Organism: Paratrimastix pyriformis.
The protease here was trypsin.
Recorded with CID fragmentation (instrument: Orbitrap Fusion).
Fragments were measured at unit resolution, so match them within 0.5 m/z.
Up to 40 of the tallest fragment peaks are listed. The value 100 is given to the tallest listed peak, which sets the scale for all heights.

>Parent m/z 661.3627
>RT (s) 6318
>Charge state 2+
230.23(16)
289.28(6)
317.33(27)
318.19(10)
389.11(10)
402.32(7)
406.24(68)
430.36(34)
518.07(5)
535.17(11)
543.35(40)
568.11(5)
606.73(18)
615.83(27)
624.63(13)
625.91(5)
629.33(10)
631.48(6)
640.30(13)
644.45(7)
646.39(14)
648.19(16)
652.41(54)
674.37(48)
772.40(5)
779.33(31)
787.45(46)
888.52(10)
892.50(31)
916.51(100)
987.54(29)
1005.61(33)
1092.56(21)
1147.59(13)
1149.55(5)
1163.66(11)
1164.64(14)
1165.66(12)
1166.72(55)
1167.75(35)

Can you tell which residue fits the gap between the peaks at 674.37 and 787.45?
The residue mass of leucine or isoleucine (L/I) is 113.08, which matches the gap of 113.08.

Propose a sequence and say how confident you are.
[+229.1629]-SLLMLEAC[+57.0215]R - confident, 99%

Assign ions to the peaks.
a1 = 289.28, b1 = 317.33, y3-NH3 = 389.11, a2 = 402.32, y3 = 406.24, b2 = 430.36, y4-NH3 = 518.07, y4 = 535.17, b3 = 543.35, a4 = 646.39, y5 = 648.19, precursor-H2O++ = 652.41, b4 = 674.37, y6 = 779.33, b5 = 787.45, a6 = 888.52, y7 = 892.50, b6 = 916.51, b7 = 987.54, y8 = 1005.61, b8 = 1147.59

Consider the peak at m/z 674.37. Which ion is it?
m/z 674.37 is assigned as b4, that is, the first 4 residues (SLLM), charge 1+.

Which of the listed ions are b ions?
b1, b2, b3, b4, b5, b6, b7 and b8.

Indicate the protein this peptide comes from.
Replication factor C subunit 3 (PAPYR_2522, A0ABQ8URC9), residues 237 to 245.